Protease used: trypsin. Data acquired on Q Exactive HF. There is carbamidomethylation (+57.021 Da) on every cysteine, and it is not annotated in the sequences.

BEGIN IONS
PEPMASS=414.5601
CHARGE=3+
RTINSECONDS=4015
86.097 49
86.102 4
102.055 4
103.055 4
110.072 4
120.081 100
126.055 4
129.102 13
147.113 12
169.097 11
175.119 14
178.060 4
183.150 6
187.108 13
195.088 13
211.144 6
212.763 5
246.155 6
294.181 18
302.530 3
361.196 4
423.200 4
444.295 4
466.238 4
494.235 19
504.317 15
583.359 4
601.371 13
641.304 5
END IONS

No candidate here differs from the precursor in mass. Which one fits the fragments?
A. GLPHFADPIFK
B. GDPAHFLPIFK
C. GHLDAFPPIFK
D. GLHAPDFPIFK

It is C, GHLDAFPPIFK.

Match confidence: 0.99
Fragment matches: 86.10 immonium L/I, 110.07 immonium H, 120.08 immonium F, 129.10 y1-H2O, 147.11 y1, 183.15 internal PI-CO, 195.09 b2, 211.14 internal PI, 294.18 y2, 423.20 b4, 466.24 a5, 494.24 b5, 504.32 y4, 601.37 y5, 641.30 b6